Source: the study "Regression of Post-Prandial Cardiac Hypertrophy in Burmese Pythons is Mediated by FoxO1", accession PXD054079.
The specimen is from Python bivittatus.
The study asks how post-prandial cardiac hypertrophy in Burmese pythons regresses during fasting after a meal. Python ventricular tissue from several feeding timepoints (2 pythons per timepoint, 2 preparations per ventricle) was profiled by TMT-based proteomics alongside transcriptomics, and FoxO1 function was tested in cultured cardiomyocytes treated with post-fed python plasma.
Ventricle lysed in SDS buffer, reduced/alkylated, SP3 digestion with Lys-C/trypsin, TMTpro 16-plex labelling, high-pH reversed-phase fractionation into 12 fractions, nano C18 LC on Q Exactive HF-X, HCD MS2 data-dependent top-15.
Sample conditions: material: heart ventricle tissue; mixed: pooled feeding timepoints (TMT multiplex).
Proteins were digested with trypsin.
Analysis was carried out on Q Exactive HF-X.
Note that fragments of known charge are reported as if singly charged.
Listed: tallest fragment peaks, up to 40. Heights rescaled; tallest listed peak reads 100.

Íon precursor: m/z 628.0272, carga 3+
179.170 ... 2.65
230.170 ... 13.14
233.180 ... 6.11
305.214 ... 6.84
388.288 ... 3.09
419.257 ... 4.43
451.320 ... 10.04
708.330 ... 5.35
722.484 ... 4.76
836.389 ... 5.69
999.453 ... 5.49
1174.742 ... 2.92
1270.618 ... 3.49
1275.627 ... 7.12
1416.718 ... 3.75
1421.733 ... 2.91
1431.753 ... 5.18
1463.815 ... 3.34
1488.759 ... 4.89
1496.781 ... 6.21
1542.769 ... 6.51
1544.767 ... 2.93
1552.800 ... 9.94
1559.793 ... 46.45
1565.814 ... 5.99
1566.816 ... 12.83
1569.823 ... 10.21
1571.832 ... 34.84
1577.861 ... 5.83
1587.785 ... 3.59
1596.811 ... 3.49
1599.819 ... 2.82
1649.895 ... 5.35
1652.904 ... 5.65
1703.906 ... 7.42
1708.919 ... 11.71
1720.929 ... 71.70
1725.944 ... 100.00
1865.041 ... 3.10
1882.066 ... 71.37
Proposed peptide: (+304.21)-NC(+57.02)EQYK(+304.21)K(+304.21) [very likely, 90%]
Theoretical neutral mass: 1881.0600 Da
Precursor error: -0.1 ppm
Backbone bonds with an ion: 5 of 6
Neutral mass: 1881.060 Da
Residues whose order the peaks leave open: C2-E3
What each peak is:
  1882.066 p
  451.320 y1
  305.214 whole tag
  836.389 b4
  999.453 b5
  708.330 b3
  1431.753 b6
  419.257 b1
  1463.815 y6
  1174.742 y4